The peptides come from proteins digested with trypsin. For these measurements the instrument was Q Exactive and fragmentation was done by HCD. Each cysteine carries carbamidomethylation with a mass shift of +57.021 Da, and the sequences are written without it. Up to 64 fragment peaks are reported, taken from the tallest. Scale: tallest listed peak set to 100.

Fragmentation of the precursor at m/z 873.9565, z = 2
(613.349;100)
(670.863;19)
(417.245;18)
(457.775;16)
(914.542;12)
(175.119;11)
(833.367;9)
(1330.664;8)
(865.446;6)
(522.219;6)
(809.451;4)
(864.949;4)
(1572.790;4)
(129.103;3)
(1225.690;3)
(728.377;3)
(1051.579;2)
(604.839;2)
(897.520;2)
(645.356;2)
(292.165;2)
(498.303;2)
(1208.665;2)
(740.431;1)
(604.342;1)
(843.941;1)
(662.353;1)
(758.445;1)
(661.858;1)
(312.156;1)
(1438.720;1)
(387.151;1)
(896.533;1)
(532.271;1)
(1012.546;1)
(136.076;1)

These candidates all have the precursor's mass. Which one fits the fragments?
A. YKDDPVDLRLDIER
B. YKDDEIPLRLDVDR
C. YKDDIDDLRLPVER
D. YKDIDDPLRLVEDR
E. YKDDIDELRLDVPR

A, sequence YKDDPVDLRLDIER. Number of matched b and y ions: 15 for A, 8 for B, 8 for C, 5 for D and 8 for E.

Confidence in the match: almost certain, 99%
Ion assignments: imm(Y) (136.076), y1 (175.119), b2 (292.165), internal DPV (312.156), y3 (417.245), y7(2+) (457.775), internal DLRL (498.303), b4 (522.219), y4 (532.271), y10-H2O(2+) (604.342), y10-NH3(2+) (604.839), y10(2+) (613.349), y5 (645.356), y11-H2O(2+) (661.858), y11-NH3(2+) (662.353), y11(2+) (670.863), y12(2+) (728.377), b7 (833.367), p-H2O(2+) (864.949), p-NH3(2+) (865.446), y7-H2O (896.533), y7-NH3 (897.520), y7 (914.542), y8-NH3 (1012.546), y10-NH3 (1208.665), y10 (1225.690), b11 (1330.664), y12-NH3 (1438.720), b13 (1572.790)